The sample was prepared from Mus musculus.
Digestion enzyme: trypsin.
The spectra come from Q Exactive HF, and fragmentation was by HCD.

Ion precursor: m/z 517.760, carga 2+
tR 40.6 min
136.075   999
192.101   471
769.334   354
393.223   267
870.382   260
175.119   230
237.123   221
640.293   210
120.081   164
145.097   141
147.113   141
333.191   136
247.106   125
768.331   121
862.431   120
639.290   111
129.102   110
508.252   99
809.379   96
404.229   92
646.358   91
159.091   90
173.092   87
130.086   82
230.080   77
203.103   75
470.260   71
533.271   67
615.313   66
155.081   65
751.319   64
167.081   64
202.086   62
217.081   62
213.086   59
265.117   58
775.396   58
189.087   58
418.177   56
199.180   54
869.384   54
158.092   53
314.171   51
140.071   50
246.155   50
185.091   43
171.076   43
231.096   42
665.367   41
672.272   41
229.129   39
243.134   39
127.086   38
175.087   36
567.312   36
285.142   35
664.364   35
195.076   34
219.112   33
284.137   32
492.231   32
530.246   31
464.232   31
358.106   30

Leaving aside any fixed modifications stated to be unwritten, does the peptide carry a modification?
The answer is no.

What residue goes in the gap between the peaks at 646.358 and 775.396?
Measured gap 129.038 versus residue mass 129.043: a match to glutamate (E).

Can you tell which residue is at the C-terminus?
Lysine [K].

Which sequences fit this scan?
ATSELEAWK (0.99)

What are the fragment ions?
m/z 147.113: y1
m/z 333.191: y2
m/z 404.229: y3
m/z 533.271: y4
m/z 646.358: y5
m/z 775.396: y6
m/z 862.431: y7
m/z 173.092: b2
m/z 129.102: y1-H2O
m/z 130.086: y1-NH3
m/z 155.081: b2-H2O
m/z 145.097: a2
m/z 314.171: internal LEA
m/z 159.091: immonium W
Probable second peptide in the scan: YTEMDFAR [z=2] - y1 175.119, y2 246.155, b2 265.117, y3 393.223, y4 508.252, y5 639.290, y6 768.331, y7 869.384